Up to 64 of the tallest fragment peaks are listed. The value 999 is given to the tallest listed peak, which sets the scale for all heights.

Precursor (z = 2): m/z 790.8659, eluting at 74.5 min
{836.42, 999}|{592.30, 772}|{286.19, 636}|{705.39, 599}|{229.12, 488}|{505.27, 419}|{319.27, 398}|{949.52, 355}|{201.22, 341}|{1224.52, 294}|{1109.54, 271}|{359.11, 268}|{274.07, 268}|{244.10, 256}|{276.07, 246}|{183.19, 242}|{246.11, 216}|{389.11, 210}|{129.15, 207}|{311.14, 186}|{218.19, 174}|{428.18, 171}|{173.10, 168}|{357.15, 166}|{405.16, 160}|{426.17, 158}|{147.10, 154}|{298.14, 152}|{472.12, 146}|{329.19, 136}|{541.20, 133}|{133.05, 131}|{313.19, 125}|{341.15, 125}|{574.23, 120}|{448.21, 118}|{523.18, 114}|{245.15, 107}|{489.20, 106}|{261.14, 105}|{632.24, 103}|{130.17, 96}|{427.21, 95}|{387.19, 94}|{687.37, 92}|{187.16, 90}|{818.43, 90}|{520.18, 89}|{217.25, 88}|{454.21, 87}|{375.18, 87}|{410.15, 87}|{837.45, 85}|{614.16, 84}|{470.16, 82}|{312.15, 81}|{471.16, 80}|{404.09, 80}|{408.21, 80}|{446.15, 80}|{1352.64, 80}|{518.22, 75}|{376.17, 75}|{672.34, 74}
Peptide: LDGADC(+57.02)IMLSGETAK 0.99
Mods: carbamidomethylation on C6; Theoretical neutral mass: 1579.7222 Da; Precursor mass error: -3.1 ppm; Intensity explained: 58%; Backbone bonds with an ion: 13 of 14; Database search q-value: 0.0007; Termini: one end was not made by the enzyme; Order not fixed by the main ion series: L1-D2
Peak assignments: 147.10 [y1], 218.19 [y2], 319.27 [y3], 448.21 [y4], 505.27 [y5], 592.30 [y6], 705.39 [y7], 836.42 [y8], 949.52 [y9], 1109.54 [y10], 1224.52 [y11], 1352.64 [y13], 229.12 [b2], 286.19 [b3], 357.15 [b4], 472.12 [b5], 632.24 [b6], 129.15 [y1-H2O], 687.37 [y7-H2O], 818.43 [y8-H2O], 454.21 [b5-H2O], 614.16 [b6-H2O], 201.22 [a2], 329.19 [a4], 837.45 [y8+i]

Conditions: Sample origin: Homo sapiens. Cells lysed in T-PER with sonication, FASP trypsin digestion, high-pH reversed-phase tip fractionation into six fractions; nanoLC C18 80-min gradient on Orbitrap Fusion Lumos, DDA with HCD and ion-trap MS2. The sample: run type: fraction series; strain: HCCLM3; material: cultured cells; health: hepatocellular carcinoma; medium: DMEM with 10% fetal bovine serum; extract: whole-cell lysate tryptic peptides, high-pH reversed-phase fractionated; fraction: 3. Proteolytic enzyme: trypsin. Ions fragmented via HCD. MS2 resolution: low (0.5 m/z tolerance).